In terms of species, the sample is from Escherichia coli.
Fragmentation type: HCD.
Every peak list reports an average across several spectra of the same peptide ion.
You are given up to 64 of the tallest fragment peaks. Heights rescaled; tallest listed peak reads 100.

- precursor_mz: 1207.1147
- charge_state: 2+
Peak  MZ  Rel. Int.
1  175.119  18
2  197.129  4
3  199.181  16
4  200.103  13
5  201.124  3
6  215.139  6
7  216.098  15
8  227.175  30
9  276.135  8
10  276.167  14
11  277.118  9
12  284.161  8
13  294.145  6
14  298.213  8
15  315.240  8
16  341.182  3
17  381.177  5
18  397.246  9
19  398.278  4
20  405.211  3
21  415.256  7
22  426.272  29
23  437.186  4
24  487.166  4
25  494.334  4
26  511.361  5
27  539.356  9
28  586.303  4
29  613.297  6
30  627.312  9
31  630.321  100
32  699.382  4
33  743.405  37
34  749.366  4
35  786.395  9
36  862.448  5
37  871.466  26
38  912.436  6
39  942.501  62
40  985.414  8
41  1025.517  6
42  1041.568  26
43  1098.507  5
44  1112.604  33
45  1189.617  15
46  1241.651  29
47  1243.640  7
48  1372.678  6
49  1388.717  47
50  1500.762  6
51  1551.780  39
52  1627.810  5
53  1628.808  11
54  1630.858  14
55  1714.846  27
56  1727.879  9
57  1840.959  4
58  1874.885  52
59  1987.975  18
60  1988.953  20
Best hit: LLAQIC(+57.02)YYFEAVAQLPQETR
Est. probability: 99%
PTMs: carbamidomethylation on C6
Monoisotopic mass: 2412.2148 Da
Share of listed intensity explained: 77%
Cleavages seen: 17 of 19
Taxon: Escherichia coli
Residues the ladder does not order: P16-Q17
Labelled peaks:
  630.321 y5
  942.501 y8
  1874.885 y15
  1388.717 y12
  1551.780 y13
  743.405 y6
  1112.604 y10
  227.175 b2
  1241.651 y11
  426.272 b4
  1714.846 y14
  871.466 y7
  1041.568 y9
  1988.953 y16 iso1
  175.119 y1
  1987.975 y16
  199.181 a2
  276.167 y2
  200.103 int. AQ
  277.118 int. FE
  539.356 b5
  298.213 b3
  1025.517 b8
  613.297 y5-NH3
  511.361 a5
  862.448 b7
  487.166 int. C(+57.02)YY
  398.278 a4
  437.186 int. IC(+57.02)Y
  699.382 b6
  405.211 y3